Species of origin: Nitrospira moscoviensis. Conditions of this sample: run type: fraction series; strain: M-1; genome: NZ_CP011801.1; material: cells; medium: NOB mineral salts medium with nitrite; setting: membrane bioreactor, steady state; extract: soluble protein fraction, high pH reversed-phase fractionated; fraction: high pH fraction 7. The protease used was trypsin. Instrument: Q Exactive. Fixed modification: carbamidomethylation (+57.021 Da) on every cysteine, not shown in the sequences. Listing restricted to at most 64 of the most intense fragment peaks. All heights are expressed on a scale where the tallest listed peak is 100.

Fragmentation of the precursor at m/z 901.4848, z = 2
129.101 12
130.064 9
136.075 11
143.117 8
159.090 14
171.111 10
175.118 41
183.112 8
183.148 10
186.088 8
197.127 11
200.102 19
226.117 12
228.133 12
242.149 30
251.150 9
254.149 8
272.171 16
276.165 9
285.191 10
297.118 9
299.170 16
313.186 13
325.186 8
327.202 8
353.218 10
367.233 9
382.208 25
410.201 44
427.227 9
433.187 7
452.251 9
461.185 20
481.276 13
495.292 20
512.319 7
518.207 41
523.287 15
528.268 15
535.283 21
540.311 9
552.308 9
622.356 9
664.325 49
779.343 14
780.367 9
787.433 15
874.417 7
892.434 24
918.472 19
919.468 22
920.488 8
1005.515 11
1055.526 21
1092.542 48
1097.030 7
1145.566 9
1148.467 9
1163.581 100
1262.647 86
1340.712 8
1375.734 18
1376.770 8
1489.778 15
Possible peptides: {"AGLANLVASLLDEGTTTR": 0.99}
Monoisotopic mass: 1800.9581 Da | Explained intensity: 59% | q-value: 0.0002 | Taxon: Nitrospira moscoviensis | Measured neutral mass: 1800.955 Da | Order taken from the database: A1-L3, G14-T16
Peak assignments: 143.117 [internal-GL-CO] | 171.111 [internal-GL] | 175.118 [y1] | 186.088 [internal-AN] | 228.133 [internal-NL] | 242.149 [b3] | 276.165 [y2] | 285.191 [a4] | 299.170 [internal-LAN] | 313.186 [b4] | 327.202 [internal-NLV] | 410.201 [b5-NH3] | 427.227 [b5] | 512.319 [a6] | 523.287 [b6-NH3] | 535.283 [y5] | 540.311 [b6] | 622.356 [b7-NH3] | 664.325 [y6] | 779.343 [y7] | 874.417 [y8-H2O] | 892.434 [y8] | 1005.515 [y9] | 1092.542 [y10] | 1145.566 [y11-H2O] | 1163.581 [y11] | 1262.647 [y12] | 1375.734 [y13] | 1489.778 [y14]